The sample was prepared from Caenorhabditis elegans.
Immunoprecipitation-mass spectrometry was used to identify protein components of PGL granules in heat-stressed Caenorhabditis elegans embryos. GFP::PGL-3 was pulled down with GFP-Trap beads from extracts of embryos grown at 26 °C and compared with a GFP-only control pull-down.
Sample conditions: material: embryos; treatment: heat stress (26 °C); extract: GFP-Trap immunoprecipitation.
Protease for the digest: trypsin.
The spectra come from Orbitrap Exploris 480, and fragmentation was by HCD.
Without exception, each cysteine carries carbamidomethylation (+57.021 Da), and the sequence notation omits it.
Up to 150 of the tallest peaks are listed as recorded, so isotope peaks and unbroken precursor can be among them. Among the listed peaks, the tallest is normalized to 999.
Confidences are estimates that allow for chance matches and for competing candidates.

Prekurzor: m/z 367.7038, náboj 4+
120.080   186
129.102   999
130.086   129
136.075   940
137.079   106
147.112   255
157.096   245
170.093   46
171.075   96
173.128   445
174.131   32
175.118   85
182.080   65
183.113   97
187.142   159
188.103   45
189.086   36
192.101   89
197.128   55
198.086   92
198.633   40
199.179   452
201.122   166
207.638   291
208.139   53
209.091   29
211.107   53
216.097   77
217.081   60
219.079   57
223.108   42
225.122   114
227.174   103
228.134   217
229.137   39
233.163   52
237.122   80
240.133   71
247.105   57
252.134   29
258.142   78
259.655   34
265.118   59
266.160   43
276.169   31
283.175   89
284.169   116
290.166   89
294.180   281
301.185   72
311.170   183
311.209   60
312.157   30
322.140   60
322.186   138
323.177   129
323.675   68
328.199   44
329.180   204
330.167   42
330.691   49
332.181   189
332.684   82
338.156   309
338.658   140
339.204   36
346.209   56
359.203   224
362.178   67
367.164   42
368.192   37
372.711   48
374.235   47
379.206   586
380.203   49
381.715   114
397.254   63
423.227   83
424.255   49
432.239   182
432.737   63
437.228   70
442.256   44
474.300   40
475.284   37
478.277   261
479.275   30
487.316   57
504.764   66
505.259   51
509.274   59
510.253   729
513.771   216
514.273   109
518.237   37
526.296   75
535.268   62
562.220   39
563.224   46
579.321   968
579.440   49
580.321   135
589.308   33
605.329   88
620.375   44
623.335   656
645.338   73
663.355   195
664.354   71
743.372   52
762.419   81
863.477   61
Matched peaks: 147.11 = y1 +K | 284.17 = y2 +H | 397.25 = y3 +L | 526.30 = y4 +E | 663.36 = y5 +H | 332.18 = y5++ | 762.42 = y6 +V | 381.72 = y6++ | 863.48 = y7 +T | 432.24 = y7++ | 513.77 = y8++ +Y | 228.13 = b2 +IN | 329.18 = b3 +T | 605.33 = b5 +IY | 129.10 = y1-H2O | 130.09 = y1-NH3 | 266.16 = y2-H2O | 509.27 = y4-NH3 | 645.34 = y5-H2O | 323.18 = y5-H2O++ | 372.71 = y6-H2O++ | 504.76 = y8-H2O++ | 505.26 = y8-NH3++ | 211.11 = b2-NH3 | 311.17 = b3-H2O | 312.16 = b3-NH3 | 424.26 = b4-H2O | 301.19 = a3 | 136.08 = imm(Y) | 137.08 = imm(Y) M+1 | 229.14 = b2 M+1 | 332.68 = y5++ M+1 | 432.74 = y7++ M+1 | 514.27 = y8++ M+1 | 664.35 = y5 M+1
Best hit: INTIYTVHELHK
Confidence: high
Formula: C67H106N18O19
Intensity explained: 36%
Backbone bonds with an ion: 10 of 11
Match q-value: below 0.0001
Protein match: Glycolipid transfer protein domain-containing protein (tag-296, A0A3P6NP42)
Residues: 213-224
Organism: Caenorhabditis elegans
Residues whose order the peaks leave open: I1-N2